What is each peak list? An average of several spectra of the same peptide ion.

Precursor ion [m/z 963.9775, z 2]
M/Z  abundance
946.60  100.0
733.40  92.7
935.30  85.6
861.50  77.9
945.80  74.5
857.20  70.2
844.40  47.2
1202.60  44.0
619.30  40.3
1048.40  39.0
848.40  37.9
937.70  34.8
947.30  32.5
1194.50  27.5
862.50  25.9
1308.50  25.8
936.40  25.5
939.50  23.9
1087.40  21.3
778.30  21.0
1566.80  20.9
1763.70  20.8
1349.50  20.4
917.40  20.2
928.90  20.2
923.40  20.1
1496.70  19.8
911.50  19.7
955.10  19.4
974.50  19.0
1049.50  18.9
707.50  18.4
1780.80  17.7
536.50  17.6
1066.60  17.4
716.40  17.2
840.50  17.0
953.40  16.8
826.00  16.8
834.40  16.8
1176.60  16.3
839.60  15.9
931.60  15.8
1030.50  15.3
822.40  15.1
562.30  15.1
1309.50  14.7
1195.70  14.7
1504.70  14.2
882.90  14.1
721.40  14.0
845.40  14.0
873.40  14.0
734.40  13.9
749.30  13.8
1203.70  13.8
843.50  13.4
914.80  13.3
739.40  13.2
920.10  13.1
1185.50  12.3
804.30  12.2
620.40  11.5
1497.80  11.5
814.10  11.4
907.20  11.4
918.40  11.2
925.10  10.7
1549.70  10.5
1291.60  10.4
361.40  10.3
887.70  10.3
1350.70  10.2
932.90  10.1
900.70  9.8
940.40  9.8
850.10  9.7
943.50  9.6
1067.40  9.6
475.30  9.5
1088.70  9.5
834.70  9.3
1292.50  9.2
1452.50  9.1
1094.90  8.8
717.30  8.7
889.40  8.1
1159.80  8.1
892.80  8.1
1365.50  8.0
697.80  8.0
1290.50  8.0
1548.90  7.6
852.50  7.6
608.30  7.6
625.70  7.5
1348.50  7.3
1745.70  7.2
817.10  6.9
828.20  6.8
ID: TISEFM[Oxidation]DILQNGSNTLK
Estimated probability: 99%
Molecular formula: C82H135N21O30S
Bonds covered: 13 of 16
Protein's organism: Schizosaccharomyces pombe
Order taken from the database: T1-I2, S3-E4, T15-L16
Peaks accounted for: 361.40 y3; 475.30 y4; 562.30 y5; 619.30 y6; 733.40 y7; 861.50 y8; 974.50 y9; 1087.40 y10; 1202.60 y11; 1349.50 y12; 1496.70 y13; 857.20 y15++; 840.50 b7; 953.40 b8; 1066.60 b9; 1194.50 b10; 1308.50 b11; 1365.50 b12; 1452.50 b13; 1566.80 b14; 1780.80 b16; 716.40 y7-NH3; 844.40 y8-NH3; 822.40 b7-H2O; 935.30 b8-H2O; 1048.40 b9-H2O; 1176.60 b10-H2O; 1290.50 b11-H2O; 1291.60 b11-NH3; 1348.50 b12-NH3; 1548.90 b14-H2O; 1549.70 b14-NH3; 1763.70 b16-NH3; 955.10 prec-H2O++; 620.40 y6 iso1; 717.30 y7-NH3 iso1; 734.40 y7 iso1; 845.40 y8-NH3 iso1; 862.50 y8 iso1; 936.40 b8-H2O iso1; 1049.50 b9-H2O iso1; 1067.40 b9 iso1; 1195.70 b10 iso1; 1203.70 y11 iso1; 1292.50 b11-NH3 iso1; 1309.50 b11 iso1; 1350.70 y12 iso1; 1497.80 y13 iso1

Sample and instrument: Organism(s): Schizosaccharomyces pombe. Fragmentation was carried out by CID. MS2 resolution: low (0.5 m/z tolerance).